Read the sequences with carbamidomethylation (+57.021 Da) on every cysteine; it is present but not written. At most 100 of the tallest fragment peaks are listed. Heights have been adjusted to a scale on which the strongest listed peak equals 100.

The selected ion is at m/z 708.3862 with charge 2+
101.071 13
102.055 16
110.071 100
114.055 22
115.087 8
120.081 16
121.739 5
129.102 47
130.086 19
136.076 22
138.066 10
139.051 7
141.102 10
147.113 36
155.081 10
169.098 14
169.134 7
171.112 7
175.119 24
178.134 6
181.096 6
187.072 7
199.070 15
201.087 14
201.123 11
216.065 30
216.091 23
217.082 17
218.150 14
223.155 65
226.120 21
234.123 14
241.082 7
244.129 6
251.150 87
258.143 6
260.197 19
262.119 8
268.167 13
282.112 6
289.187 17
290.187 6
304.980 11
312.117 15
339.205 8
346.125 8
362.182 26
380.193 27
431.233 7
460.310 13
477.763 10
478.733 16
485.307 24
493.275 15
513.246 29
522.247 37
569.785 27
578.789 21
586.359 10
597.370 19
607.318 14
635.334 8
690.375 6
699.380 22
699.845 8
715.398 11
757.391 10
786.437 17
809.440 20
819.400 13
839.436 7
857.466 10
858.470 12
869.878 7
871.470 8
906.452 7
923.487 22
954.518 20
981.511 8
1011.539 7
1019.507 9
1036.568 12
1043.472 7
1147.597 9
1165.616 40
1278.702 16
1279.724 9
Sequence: HLEINPDHSIIK
Match confidence: near certain
PTMs: none; Elemental formula: C63H102N18O19; Mass error: +0.7 ppm; Intensity explained: 56%; Bonds covered: 10 of 11; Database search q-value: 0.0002; Neutral mass: 1414.758 Da; Residues whose order the peaks leave open: P6-D7
Peak annotations: 110.07 imm(H); 251.15 b2; 223.16 a2; 129.10 y1-H2O; 1165.62 y10; 522.25 b9^2; 147.11 y1; 513.25 b9-H2O^2; 380.19 b3; 569.79 b10-H2O^2; 362.18 b3-H2O; 923.49 y8; 699.38 p-H2O^2; 578.79 b10^2; 809.44 y7; 130.09 y1-NH3; 597.37 y5; 260.20 y2; 478.73 b8^2; 1278.70 y11; 102.06 imm(E); 493.28 b4; 607.32 b5; 460.31 y4; 819.40 b7; 1036.57 y9; 201.12 internal-SI; 1147.60 y10-H2O; 635.33 b11^2; 906.45 y8-NH3; 1043.47 b9

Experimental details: The digesting enzyme was trypsin. Peptides were fragmented with HCD and the spectra were recorded on Q Exactive HF-X.